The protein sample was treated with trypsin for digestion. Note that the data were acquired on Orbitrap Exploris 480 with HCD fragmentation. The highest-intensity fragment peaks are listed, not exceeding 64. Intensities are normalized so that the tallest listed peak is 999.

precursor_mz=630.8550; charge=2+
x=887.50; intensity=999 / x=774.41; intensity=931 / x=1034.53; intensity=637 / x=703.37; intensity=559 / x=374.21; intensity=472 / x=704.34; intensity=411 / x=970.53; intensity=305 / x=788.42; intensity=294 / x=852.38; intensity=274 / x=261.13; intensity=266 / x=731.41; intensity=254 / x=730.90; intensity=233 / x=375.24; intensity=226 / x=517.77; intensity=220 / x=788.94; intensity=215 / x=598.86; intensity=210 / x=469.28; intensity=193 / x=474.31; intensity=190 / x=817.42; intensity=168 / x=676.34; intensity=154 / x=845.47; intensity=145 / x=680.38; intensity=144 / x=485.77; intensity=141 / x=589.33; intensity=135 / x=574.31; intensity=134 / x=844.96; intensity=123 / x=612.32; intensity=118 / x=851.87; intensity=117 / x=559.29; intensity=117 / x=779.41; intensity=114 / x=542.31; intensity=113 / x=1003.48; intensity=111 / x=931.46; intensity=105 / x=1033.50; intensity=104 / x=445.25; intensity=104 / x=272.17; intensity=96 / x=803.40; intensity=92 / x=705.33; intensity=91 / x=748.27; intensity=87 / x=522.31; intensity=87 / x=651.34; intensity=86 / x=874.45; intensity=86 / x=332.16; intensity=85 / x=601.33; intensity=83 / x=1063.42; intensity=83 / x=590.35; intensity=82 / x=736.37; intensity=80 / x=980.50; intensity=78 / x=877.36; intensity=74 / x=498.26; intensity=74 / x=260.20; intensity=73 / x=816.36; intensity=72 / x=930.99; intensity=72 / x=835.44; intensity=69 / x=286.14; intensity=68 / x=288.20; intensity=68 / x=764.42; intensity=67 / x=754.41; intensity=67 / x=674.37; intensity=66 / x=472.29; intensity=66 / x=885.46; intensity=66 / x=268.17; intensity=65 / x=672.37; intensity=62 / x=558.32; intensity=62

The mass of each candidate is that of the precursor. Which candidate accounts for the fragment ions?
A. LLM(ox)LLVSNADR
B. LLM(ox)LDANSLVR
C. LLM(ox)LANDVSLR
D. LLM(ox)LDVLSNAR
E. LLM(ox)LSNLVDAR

The answer is LLM(ox)LANDVSLR, option C.

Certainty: very high
Marked peaks:
ion	m/z
y2	288.20
y3	375.24
y4	474.31
y5	589.33
y6	703.37
y7	774.41
y8	887.50
y9	1034.53
y9^2	517.77
y10^2	574.31
b3	374.21
b6	672.37
y9-64	970.53
y9-64^2	485.77
y10-64^2	542.31
precursor-64^2	598.86
internal LM(ox)	261.13
internal M(ox)LA	332.16
internal LM(ox)LA	445.25